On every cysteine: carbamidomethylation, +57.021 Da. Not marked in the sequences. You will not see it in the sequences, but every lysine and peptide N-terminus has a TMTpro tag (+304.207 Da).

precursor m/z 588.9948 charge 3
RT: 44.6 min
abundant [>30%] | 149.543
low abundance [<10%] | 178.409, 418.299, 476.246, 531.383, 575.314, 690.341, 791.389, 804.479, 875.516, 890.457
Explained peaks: 418.299: b1, 476.246: y4, 531.383: b2, 575.314: y5, 690.341: y6, 791.389: y7, 804.479: b5, 875.516: b6, 890.457: y8
Shortlist:
  LLTDGAVTDVEATR (prob. 0.90)
Modifications: only the fixed ones
Molecular formula: C69[13C]7H130N18[15N]2O27
Theoretical neutral mass: 1763.9590 Da
Matched intensity: 15%
Bond coverage: 8 of 13
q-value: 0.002
Source protein: Copine-1 (CPNE1, Q99829)
Location: 419-432
Measured neutral mass: 1763.963 Da
Termini: one end was not made by the enzyme
Order taken from the database: T3-G5, E11-R14

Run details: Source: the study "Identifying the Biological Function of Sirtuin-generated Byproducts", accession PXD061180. Species: Homo sapiens. The sample: strain: HCT116; material: cell lysate; extract: soluble fraction after 48-58 °C heat gradient; multiplexed treatments: water control, O-acetyl-ADP-ribose, ADP-ribose, nicotinamide, NAD, AMP (1 mM each). Digestion: trypsin. Measured on Orbitrap Fusion Lumos (HCD).